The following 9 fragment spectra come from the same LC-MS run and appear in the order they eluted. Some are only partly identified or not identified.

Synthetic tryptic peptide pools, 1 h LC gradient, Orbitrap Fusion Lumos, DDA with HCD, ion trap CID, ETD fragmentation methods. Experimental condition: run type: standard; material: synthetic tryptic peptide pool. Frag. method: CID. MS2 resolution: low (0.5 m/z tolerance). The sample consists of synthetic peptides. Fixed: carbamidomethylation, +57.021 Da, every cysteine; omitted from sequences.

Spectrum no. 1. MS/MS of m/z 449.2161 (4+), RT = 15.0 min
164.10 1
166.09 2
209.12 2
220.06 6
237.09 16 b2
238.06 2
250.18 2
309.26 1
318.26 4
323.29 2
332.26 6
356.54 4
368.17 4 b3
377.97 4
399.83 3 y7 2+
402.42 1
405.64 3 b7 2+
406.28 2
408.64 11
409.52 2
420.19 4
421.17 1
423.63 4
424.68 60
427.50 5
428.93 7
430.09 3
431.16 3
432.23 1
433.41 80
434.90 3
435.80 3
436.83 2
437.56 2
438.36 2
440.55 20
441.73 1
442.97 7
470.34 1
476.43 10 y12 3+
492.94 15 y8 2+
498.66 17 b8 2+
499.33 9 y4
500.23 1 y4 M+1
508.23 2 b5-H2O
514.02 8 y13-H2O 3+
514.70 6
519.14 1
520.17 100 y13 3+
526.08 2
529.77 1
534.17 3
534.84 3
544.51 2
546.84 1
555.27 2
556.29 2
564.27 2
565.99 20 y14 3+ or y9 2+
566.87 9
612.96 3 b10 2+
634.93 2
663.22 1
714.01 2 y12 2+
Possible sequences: {"VHMGTHM(ox)WNNAPARR": "near certain, 99%"}

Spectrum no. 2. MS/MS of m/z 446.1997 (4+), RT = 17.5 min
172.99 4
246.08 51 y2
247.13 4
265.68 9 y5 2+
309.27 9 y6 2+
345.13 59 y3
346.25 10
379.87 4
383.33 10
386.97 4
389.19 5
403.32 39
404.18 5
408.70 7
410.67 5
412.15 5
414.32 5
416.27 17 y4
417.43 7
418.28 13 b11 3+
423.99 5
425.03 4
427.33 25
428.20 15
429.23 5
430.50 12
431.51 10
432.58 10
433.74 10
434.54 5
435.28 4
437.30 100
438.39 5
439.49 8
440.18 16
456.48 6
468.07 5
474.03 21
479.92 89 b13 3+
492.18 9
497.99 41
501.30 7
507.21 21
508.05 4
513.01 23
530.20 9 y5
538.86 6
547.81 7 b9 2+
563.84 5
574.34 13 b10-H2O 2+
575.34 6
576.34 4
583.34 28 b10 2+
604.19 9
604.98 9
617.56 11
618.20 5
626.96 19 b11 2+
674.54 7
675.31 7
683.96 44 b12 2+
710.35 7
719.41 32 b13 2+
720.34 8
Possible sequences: {"EAHGHWECSASNAVAR": "very likely, 90%"}

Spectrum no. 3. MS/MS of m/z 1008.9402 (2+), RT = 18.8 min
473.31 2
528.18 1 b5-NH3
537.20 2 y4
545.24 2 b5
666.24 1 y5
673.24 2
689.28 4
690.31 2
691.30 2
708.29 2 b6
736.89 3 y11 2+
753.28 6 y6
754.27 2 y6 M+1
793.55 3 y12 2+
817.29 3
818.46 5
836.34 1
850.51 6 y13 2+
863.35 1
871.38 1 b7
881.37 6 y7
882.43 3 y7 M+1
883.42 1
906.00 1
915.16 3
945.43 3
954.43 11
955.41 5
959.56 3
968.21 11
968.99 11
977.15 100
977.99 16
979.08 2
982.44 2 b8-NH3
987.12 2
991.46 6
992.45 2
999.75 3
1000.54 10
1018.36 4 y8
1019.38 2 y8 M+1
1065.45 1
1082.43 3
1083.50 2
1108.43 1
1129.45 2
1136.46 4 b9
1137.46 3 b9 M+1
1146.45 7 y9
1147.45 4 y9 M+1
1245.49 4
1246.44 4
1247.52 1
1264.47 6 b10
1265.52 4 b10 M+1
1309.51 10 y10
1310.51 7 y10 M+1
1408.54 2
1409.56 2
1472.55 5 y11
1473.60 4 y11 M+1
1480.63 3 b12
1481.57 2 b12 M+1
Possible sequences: {"STENLYYQHQSENTM(ox)R": "near certain, 99%"}

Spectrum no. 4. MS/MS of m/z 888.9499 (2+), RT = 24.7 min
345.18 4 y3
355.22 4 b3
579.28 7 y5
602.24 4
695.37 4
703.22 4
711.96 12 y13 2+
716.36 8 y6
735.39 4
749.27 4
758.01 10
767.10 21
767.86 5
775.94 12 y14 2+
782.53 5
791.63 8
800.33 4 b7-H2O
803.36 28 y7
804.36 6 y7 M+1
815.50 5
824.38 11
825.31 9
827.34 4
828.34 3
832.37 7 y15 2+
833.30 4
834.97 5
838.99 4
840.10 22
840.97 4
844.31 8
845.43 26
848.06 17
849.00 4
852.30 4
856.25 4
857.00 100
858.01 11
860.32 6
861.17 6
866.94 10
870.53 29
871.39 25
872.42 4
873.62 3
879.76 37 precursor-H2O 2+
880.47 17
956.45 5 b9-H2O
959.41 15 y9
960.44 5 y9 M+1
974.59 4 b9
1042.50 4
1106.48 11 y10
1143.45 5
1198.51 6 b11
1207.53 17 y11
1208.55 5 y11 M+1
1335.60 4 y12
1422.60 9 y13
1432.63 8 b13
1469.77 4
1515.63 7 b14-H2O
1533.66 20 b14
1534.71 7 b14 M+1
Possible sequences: {"LLQSQTM(ox)GVSHSFTPK": "near certain, 99%"}

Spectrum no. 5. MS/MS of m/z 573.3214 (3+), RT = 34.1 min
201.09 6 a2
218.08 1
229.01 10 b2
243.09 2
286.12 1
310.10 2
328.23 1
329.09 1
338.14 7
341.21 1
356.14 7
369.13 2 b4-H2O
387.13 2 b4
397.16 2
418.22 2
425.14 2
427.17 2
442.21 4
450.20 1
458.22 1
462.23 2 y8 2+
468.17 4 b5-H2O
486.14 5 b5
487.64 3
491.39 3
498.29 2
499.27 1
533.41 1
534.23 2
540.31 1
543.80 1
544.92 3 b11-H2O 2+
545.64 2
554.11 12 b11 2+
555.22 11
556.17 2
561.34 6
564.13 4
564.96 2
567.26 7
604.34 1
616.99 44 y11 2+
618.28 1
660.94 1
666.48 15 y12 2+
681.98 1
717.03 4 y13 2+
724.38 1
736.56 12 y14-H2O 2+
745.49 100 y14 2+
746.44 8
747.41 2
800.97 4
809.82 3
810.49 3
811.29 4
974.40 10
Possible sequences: {"VEGTVPPDVLVIHQSK": "near certain, 99%"}

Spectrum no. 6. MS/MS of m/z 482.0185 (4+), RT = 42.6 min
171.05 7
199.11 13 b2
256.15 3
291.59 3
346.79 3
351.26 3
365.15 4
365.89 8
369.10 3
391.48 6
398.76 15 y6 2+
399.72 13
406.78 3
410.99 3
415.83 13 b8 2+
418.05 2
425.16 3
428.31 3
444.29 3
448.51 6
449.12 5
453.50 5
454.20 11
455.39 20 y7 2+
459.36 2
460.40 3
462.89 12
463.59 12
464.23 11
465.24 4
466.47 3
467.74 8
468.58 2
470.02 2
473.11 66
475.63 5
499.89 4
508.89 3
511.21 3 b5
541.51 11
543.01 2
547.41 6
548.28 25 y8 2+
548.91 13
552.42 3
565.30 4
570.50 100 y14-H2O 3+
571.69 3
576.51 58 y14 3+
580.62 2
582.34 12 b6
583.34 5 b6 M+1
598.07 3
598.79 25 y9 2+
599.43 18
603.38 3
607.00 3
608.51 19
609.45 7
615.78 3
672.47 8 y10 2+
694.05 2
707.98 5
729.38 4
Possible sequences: {"VVSPQAFTWLSQLRHR": "near certain, 99%"}

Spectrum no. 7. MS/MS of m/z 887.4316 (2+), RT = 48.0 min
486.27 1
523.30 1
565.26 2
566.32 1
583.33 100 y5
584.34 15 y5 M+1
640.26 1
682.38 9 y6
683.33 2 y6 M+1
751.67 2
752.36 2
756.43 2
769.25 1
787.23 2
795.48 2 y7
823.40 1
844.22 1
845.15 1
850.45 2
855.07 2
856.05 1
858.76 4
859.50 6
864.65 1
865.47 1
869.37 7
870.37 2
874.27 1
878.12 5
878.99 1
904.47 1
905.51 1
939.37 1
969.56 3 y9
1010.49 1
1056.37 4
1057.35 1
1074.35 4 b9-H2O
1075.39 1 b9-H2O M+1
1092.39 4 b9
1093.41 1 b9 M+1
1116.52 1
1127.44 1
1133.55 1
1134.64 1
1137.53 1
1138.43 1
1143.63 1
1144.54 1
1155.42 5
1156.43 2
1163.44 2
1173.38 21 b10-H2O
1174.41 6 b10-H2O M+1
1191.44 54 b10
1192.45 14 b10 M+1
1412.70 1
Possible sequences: {"EM(ox)MYSFSSLVPPTIR": "toss-up, 50%", "EMM(ox)YSFSSLVPPTIR": "toss-up, 45%"}
Localization is not certain.

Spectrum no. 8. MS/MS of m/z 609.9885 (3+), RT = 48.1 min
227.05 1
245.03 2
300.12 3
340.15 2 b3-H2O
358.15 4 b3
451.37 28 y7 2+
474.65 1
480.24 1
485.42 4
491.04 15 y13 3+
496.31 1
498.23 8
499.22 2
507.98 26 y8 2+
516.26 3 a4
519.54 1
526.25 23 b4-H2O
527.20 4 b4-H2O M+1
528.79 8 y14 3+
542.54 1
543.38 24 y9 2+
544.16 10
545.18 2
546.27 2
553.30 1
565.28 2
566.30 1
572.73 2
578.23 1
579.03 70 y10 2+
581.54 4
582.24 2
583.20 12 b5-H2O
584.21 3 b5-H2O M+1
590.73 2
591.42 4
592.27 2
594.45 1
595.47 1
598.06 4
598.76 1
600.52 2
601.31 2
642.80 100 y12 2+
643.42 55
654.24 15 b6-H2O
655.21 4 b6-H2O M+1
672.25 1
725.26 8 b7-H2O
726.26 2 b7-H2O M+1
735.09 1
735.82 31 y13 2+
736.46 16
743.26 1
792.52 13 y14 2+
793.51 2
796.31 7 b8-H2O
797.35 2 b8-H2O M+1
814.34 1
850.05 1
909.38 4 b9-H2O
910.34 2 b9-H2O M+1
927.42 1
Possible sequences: {"EDLWGAAALPWRSLSR": "near certain, 99%"}

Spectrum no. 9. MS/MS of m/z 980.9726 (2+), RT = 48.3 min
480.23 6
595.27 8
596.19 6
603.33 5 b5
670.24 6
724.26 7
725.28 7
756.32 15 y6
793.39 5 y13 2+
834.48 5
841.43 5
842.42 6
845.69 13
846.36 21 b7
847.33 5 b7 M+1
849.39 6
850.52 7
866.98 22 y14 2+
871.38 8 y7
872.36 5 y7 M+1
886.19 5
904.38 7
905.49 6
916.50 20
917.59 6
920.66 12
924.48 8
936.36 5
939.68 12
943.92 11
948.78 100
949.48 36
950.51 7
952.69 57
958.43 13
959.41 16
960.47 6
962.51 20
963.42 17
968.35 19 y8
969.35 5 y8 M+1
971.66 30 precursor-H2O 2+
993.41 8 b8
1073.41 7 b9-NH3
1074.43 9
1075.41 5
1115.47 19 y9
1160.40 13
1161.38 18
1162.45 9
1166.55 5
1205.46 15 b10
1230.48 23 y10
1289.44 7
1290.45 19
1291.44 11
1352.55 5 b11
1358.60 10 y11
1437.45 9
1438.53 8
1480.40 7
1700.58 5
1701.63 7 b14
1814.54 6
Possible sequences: {"VEFNLKDFPDFSM(ox)DLK": "near certain, 99%"}